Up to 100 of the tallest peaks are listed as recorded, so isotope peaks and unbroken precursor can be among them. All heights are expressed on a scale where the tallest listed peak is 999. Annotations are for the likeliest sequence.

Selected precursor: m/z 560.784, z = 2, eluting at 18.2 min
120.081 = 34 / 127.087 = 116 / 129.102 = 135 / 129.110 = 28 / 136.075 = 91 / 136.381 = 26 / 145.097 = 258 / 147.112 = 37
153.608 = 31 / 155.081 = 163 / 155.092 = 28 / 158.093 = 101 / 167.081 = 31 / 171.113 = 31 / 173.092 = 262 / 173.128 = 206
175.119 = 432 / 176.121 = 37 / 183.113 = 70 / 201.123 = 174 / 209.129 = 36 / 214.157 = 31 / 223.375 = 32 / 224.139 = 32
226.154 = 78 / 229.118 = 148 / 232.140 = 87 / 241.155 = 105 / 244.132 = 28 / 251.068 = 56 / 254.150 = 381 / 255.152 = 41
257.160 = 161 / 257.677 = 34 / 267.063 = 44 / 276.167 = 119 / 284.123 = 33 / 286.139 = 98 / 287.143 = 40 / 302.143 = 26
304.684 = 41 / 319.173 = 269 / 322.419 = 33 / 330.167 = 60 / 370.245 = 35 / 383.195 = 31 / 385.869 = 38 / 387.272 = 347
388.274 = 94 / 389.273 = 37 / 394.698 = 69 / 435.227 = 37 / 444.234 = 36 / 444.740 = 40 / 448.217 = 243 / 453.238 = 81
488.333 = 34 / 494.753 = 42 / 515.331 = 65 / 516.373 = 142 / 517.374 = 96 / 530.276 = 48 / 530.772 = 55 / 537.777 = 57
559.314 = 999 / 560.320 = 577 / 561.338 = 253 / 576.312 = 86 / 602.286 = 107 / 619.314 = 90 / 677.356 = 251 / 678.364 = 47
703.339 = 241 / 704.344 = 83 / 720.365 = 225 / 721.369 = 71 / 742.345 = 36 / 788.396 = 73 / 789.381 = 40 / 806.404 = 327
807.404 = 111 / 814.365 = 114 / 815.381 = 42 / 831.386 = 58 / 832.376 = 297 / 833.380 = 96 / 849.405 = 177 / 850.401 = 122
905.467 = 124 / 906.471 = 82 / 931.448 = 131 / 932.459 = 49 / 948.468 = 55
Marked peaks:
m/z 145.097: a2
m/z 155.081: b2-H2O
m/z 158.093: y1-NH3
m/z 173.092: b2
m/z 173.128: int TV-CO
m/z 175.119: y1
m/z 176.121: y1 iso1
m/z 183.113: int TV-H2O
m/z 201.123: int TV
m/z 229.118: int VE
m/z 232.140: y2
m/z 254.150: b3-H2O
m/z 255.152: b3-H2O iso1
m/z 302.143: y3-NH3
m/z 319.173: y3
m/z 330.167: int TVE
m/z 383.195: b4-H2O
m/z 448.217: y4
m/z 602.286: y5-NH3
m/z 619.314: y5
m/z 703.339: y6-NH3
m/z 704.344: y6-NH3 iso1
m/z 720.365: y6
m/z 721.369: y6 iso1
m/z 831.386: y7-H2O
m/z 832.376: y7-NH3
m/z 833.380: y7-NH3 iso1
m/z 849.405: y7
m/z 850.401: y7 iso1
m/z 931.448: y8-NH3
m/z 932.459: y8-NH3 iso1
m/z 948.468: y8
Suggested sequence: ATVETK(+43.01)ESGR, 90%
Modified residues: carbamylation on K6
Elemental formula: C44H77N15O19
Explained intensity: 44%
Backbone bonds with an ion: 8 of 9
Protein: DNA gyrase subunit A (gyrA, A0A918UL04)
Location: 247-256
Organism: Echinicola pacifica
Residues the ladder does not order: A1-T2

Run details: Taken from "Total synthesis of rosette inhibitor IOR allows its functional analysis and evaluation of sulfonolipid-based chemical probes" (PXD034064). Proteins were subjected to digestion with trypsin.